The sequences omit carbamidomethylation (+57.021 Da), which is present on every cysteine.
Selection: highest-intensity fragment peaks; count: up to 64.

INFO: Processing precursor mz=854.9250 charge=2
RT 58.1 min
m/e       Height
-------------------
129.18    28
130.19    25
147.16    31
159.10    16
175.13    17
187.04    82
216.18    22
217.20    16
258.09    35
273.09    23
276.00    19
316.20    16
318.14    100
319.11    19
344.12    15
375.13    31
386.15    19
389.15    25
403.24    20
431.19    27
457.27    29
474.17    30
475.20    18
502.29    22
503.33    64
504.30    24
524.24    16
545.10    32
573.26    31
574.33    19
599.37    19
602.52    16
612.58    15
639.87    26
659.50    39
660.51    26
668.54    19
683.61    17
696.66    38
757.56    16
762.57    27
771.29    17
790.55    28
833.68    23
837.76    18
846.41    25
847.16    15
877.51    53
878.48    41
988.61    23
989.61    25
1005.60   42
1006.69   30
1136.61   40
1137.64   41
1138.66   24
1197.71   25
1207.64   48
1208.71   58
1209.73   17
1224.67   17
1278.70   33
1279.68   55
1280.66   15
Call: GEMLAAMQSMGVKVEK
Certainty: 99%
Modified residues: none
Precursor error: -0.2 ppm
Matched intensity: 49%
Backbone bonds with an ion: 13 of 15
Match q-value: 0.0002
Protein match: Glutamine synthetase (glnA, A0A1S1P5A7)
Species: Methylorubrum extorquens
Precursor neutral mass: 1707.835 Da
Identified fragments: 129.18 [y1-H2O], 147.16 [y1], 159.10 [a2], 187.04 [b2], 318.14 [b3], 375.13 [y3], 403.24 [a4], 431.19 [b4], 474.17 [a5], 502.29 [b5], 503.33 [y4], 504.30 [y4 13C], 573.26 [b6], 602.52 [y5], 639.87 [y12++], 659.50 [y6], 696.66 [y13++], 790.55 [y7], 877.51 [y8], 1005.60 [y9], 1006.69 [y9 13C], 1136.61 [y10], 1207.64 [y11], 1278.70 [y12]

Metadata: The sample under study is from Methylorubrum extorquens PA1. Sample conditions: strain: PA1; material: bacterial cells. Proteolytic enzyme: trypsin. Acquisition: HCD on Orbitrap Fusion. The fragment scans are low resolution (about ±0.5 m/z).